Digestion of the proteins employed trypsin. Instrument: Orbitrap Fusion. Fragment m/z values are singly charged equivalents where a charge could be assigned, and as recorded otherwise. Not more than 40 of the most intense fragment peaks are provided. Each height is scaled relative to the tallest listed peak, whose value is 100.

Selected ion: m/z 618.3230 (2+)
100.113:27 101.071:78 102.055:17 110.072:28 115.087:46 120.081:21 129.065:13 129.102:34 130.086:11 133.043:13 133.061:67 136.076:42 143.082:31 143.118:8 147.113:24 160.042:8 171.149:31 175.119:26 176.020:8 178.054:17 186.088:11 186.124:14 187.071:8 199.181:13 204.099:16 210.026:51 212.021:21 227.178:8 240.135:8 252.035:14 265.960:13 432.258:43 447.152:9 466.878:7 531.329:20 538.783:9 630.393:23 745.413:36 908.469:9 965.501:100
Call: AAQGYDVVGSIR 0.99
Modified residues: none
Elemental formula: C53H86N16O18
Mass error: +0.7 ppm
Explained intensity: 46%
Bond coverage: 8 of 11
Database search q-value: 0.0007
Precursor neutral mass: 1234.631 Da
Annotation:
100.113 27 unassigned
101.071 78 imm. Q
102.055 17 unassigned
110.072 28 unassigned
115.087 46 a2
120.081 21 unassigned
129.065 13 unassigned
129.102 34 unassigned
130.086 11 unassigned
133.043 13 unassigned
133.061 67 unassigned
136.076 42 imm. Y
143.082 31 b2
143.118 8 unassigned
147.113 24 unassigned
160.042 8 unassigned
171.149 31 unassigned
175.119 26 y1
176.020 8 unassigned
178.054 17 unassigned
186.088 11 unassigned
186.124 14 unassigned
187.071 8 unassigned
199.181 13 unassigned
204.099 16 unassigned
210.026 51 unassigned
212.021 21 unassigned
227.178 8 unassigned
240.135 8 unassigned
252.035 14 unassigned
265.960 13 unassigned
432.258 43 y4
447.152 9 unassigned
466.878 7 unassigned
531.329 20 y5
538.783 9 unassigned
630.393 23 y6
745.413 36 y7
908.469 9 y8
965.501 100 y9